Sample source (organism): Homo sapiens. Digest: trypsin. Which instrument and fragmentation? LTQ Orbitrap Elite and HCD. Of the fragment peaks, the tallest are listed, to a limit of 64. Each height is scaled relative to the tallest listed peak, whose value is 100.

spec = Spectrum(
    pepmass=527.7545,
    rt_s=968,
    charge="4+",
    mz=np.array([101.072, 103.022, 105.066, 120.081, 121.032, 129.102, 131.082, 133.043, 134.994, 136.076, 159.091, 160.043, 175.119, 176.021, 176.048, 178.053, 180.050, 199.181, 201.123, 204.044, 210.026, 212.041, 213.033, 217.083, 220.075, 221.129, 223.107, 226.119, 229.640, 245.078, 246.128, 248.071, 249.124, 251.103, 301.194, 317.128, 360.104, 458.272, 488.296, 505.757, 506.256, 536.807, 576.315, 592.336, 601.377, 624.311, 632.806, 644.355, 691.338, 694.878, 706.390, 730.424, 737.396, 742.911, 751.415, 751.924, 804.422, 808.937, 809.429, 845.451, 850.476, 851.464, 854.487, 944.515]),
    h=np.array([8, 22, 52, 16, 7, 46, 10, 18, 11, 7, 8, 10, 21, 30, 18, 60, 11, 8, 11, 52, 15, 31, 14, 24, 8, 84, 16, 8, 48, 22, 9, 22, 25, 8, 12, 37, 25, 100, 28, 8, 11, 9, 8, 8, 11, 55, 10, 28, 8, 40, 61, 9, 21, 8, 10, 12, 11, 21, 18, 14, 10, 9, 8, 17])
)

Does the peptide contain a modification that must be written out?
Yes, report carbamidomethylation on C2.

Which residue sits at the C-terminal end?
Arginine, symbol R.

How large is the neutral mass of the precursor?
First m/z − 1.00728, then × 4: 2106.989 Da.

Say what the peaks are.
175.119 = y1 +R; 488.296 = y4 +GQK; 601.377 = y5 +L; 301.194 = y5^2; 730.424 = y6 +E; 845.451 = y7 +D; 944.515 = y8 +V; 536.807 = y9^2 +K; 644.355 = y11^2 +SQ; 694.878 = y12^2 +T; 751.415 = y13^2 +L; 808.937 = y14^2 +D; 248.071 = b2 +SC(+57.02); 592.336 = y10-NH3^2; 742.911 = y13-NH3^2; 220.075 = a2; 101.072 = immonium Q; 133.043 = immonium C(cam)

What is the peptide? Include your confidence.
  SC(+57.02)DEDLTSQKVDELGQKR (confidence 0.99)